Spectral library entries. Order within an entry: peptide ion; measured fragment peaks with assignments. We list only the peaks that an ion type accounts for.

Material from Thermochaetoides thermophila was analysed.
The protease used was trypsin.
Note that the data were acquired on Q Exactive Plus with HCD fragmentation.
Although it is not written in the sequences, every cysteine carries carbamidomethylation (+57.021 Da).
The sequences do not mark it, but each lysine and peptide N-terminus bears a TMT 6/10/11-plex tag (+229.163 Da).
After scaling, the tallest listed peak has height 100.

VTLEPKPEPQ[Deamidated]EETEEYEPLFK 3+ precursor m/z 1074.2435
230.169 : 100 [tag ion]
301.243 : 17 [a(1)]
329.237 : 34 [b(1)]
376.273 : 54 [y(1)]
430.284 : 19 [b(2)]
563.864 : 20 [b(6)²⁺]
672.411 : 51 [b(4)]
676.909 : 46 [b(8)²⁺]
733.480 : 99 [y(4)]
862.521 : 20 [y(5)]
919.011 : 29 [b(12)²⁺]
1025.580 : 19 [y(6)]
1034.055 : 19 [b(14)²⁺]
1068.243 : 29 [precursor-H2O³⁺]
1068.577 : 92 [precursor-NH3³⁺]
1098.571 : 24 [b(15)²⁺]
1154.624 : 18 [y(7)]
1244.628 : 45 [b(17)²⁺]
1275.156 : 47 [y(17)²⁺]
Confidence in the match: high

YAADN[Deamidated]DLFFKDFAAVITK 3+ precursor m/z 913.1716
230.169 : 100 [tag ion]
365.238 : 16 [a(1)]
376.274 : 37 [y(1)]
393.232 : 42 [b(1)]
464.269 : 29 [b(2)]
477.322 : 49 [y(2)]
535.306 : 17 [b(3)]
590.406 : 55 [y(3)]
650.333 : 75 [b(4)]
689.475 : 34 [y(4)]
760.511 : 44 [y(5)]
765.360 : 90 [b(5)]
799.488 : 23 [y(10)²⁺]
822.935 : 22 [b(10)²⁺]
831.547 : 27 [y(6)]
873.020 : 18 [y(11)²⁺]
880.380 : 38 [b(6)]
880.450 : 59 [b(11)²⁺]
880.950 : 80 [b(11)²⁺ iso1]
907.168 : 23 [precursor-H2O³⁺]
929.563 : 61 [y(12)²⁺]
953.984 : 29 [b(12)²⁺]
978.619 : 53 [y(7)]
987.077 : 80 [y(13)²⁺]
989.501 : 39 [b(13)²⁺]
1025.019 : 47 [b(14)²⁺]
1044.591 : 60 [y(14)²⁺]
1074.553 : 39 [b(15)²⁺]
1093.644 : 22 [y(8)]
1131.094 : 20 [b(16)²⁺]
1137.619 : 18 [y(16)²⁺]
1173.136 : 34 [y(17)²⁺]
Confidence in the match: very high